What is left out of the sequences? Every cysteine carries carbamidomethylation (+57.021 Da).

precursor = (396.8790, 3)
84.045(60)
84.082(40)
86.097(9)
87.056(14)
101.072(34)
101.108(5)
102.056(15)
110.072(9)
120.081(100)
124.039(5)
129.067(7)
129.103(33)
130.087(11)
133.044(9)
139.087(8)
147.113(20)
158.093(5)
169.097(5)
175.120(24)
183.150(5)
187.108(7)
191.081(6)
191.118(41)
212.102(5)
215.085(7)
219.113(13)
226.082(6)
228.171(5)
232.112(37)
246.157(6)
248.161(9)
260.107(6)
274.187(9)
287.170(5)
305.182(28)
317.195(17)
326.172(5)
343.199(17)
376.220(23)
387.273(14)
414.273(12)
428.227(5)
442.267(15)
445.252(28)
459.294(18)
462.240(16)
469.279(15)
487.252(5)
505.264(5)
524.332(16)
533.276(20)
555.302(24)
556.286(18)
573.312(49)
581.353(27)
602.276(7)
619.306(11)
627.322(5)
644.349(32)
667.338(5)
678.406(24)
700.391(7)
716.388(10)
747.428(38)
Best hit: KVDVQNEAGTK [firm]
Formula: C49H85N15O19
Calculated mass: 1187.6146 Da
Precursor mass error: +0.5 ppm
Species: Streptomyces rimosus
Residues whose order the peaks leave open: K1-V2
Fragment ions: 84.045 is immonium E-H2O, 84.082 is immonium K-NH3, 101.072 is immonium Q, 129.103 is y1-H2O, 305.182 is y3, 376.220 is y4, 147.113 is y1, 343.199 is b3, 102.056 is immonium E, 442.267 is b4, 87.056 is immonium N, 414.273 is a4, 619.306 is y6, 130.087 is y1-NH3, 248.161 is y2, 602.276 is y6-NH3, 101.108 is a1, 326.172 is b3-NH3, 228.171 is b2, 505.264 is y5, 487.252 is y5-H2O, 667.338 is b6-NH3, 287.170 is y3-H2O

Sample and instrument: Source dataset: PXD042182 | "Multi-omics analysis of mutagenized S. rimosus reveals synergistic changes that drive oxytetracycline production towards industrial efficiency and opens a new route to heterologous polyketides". Organism(s): Streptomyces rimosus subsp. rimosus. Recorded for this sample: material: cells. Digestion enzyme: trypsin. Data acquired on Q Exactive HF. Fragment m/z values are singly charged equivalents where a charge could be assigned, and as recorded otherwise.